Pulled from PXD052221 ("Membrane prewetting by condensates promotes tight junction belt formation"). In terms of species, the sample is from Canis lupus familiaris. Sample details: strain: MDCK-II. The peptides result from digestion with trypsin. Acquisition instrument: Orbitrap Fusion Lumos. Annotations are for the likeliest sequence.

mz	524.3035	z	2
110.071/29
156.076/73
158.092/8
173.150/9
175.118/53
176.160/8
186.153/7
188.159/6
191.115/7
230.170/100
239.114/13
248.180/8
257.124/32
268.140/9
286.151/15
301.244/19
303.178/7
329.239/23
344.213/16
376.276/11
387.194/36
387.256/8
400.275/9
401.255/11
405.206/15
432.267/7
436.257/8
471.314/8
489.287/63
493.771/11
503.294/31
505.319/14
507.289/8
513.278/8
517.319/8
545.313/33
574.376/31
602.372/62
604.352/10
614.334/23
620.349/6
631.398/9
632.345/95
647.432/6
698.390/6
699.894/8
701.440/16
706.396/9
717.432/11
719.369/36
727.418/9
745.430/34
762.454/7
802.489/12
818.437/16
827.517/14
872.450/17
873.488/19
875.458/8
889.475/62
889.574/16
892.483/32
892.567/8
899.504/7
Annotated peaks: 158.092 = y1-NH3, 175.118 = y1, 230.170 = intact tag, 286.151 = y2-NH3, 301.244 = a1, 303.178 = y2, 329.239 = b1, 503.294 = y4, 517.319 = a3, 545.313 = b3, 604.352 = a4, 614.334 = b4-H2O, 632.345 = b4, 717.432 = a5, 719.369 = y6, 727.418 = b5-H2O, 745.430 = b5, 873.488 = b6
Possible identities:
  [+229.1629]-VSESLQR | good
Modified residues: a TMT 6/10/11-plex tag on the N-terminus; Theoretical neutral mass: 1046.5923 Da; Mass error: +0.1 ppm